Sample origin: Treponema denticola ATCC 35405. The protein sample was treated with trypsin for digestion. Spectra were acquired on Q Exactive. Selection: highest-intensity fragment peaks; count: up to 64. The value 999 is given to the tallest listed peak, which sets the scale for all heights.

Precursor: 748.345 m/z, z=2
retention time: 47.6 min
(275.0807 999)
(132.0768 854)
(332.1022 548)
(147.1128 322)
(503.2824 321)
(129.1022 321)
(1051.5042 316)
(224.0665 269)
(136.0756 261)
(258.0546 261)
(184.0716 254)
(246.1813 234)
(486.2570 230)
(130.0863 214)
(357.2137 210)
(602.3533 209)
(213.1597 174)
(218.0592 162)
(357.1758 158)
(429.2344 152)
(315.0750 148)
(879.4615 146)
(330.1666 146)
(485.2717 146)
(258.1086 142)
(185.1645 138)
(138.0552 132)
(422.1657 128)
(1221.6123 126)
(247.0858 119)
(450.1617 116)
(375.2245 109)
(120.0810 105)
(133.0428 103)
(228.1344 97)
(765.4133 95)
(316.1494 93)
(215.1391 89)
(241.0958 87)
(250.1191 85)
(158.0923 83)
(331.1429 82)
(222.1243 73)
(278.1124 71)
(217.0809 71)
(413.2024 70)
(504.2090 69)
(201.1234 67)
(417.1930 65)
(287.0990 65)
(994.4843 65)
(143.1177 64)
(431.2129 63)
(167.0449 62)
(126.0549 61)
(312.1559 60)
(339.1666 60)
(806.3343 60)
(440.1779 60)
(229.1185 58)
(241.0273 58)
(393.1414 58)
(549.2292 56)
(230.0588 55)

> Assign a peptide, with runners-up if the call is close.
NC[Carbamidomethyl]GLGDNYVQEVK
Confidence in the match: 0.99

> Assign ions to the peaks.
b2 275.0807; b3 332.1022; y1 147.1128; y4 503.2824; y1-H2O 129.1022; y9 1051.5042; Y immonium 136.0756; b2-NH3 258.0546; y2 246.1813; y4-NH3 486.2570; y1-NH3 130.0863; y3-H2O 357.2137; y5 602.3533; C[Carbamidomethyl]G internal 218.0592; VQE internal 357.1758; b3-NH3 315.0750; y7 879.4615; y4-H2O 485.2717; QE internal 258.1086; y11 1221.6123; a2 247.0858; GDNY internal 450.1617; y3 375.2245; C(cam) immonium 133.0428; VQ internal 228.1344; y6 765.4133; NY-CO internal 250.1191; C[Carbamidomethyl]GL internal 331.1429; NY internal 278.1124; EV-CO internal 201.1234; GDN internal 287.0990; y8 994.4843; VQE-H2O internal 339.1666; EV internal 229.1185; DNY internal 393.1414

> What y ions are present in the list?
y1, y2, y3, y4, y5, y6, y7, y8, y9 and y11.